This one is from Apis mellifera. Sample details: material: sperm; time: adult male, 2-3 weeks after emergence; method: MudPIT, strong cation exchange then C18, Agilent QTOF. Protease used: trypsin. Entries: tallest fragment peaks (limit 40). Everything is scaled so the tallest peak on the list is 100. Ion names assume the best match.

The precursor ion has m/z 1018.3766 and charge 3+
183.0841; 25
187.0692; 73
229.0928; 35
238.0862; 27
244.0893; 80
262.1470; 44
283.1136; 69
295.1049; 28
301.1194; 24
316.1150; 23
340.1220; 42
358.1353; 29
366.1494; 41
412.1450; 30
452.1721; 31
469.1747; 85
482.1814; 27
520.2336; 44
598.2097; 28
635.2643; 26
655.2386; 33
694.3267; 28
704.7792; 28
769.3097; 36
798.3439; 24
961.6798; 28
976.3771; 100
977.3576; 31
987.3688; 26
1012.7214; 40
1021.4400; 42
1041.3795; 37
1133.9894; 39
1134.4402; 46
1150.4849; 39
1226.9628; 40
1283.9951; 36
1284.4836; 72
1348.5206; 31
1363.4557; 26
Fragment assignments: 262.1470 = y2 +SR; 520.2336 = y4 +EE; 635.2643 = y5 +D; 1021.4400 = y8 +EKE; 1150.4849 = y9 +E; 704.7792 = y11²⁺ +EE; 769.3097 = y12²⁺ +E; 976.3771 = y18²⁺; 1226.9628 = y23²⁺; 1283.9951 = y25²⁺ +GG; 1348.5206 = y26²⁺ +E; 229.0928 = b4; 358.1353 = b5 +E; 340.1220 = b5-H2O; 469.1747 = b6-H2O; 1012.7214 = prec-NH3³⁺; 187.0692 = internal GE; 244.0893 = internal GGE; 301.1194 = internal GGGE; 316.1150 = internal GEE; 1284.4836 = y25²⁺ M+1
Peptide: GGGGEEGGGEGEEGGGGEGEEEEEKEDEESR (prob. 0.90)
Mods: none | Precursor mass error: -10.8 ppm | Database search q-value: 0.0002 | Protein match: Uncharacterized protein LOC726347 (LOC726347, A0A7M7MY95) | Precursor neutral mass: 3052.108 Da | Specificity: one end was not made by the enzyme | Residues the ladder does not order: G9-E13, G14-G19, E24-E26, S30-R31